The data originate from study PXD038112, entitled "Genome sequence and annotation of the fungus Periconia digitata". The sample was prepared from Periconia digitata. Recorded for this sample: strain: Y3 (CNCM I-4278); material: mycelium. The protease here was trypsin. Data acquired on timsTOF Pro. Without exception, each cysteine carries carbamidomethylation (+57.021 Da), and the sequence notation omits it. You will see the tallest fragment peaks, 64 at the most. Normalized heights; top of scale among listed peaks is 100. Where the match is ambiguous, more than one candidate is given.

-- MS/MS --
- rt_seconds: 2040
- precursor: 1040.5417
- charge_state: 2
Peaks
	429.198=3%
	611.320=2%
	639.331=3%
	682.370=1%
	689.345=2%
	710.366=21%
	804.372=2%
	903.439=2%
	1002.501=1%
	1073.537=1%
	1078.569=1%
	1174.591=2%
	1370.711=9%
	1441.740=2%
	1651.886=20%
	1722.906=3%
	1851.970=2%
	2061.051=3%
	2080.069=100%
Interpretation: VEEAPLAPVTAVVDGTSEAPK
Match probability: 0.99
Also possible: -
Elemental formula: C91H150N22O33 | Theoretical neutral mass: 2079.0736 Da | Error: -2.3 ppm | Explained intensity: 97% | Bond coverage: 11 of 20 | Taxon: Periconia digitata | Precursor neutral mass: 2079.069 Da | Order not shown by the fragments: V1-E2, P5-L6, P8-V9, G15-K21
What each peak is:
429.20 → b4
639.33 → b6
682.37 → a7
689.35 → y7
710.37 → b7
804.37 → y8
903.44 → y9
1002.50 → y10
1073.54 → y11
1078.57 → b11
1174.59 → y12
1370.71 → y14
1441.74 → y15
1651.89 → y17
1722.91 → y18
1851.97 → y19
2080.07 → p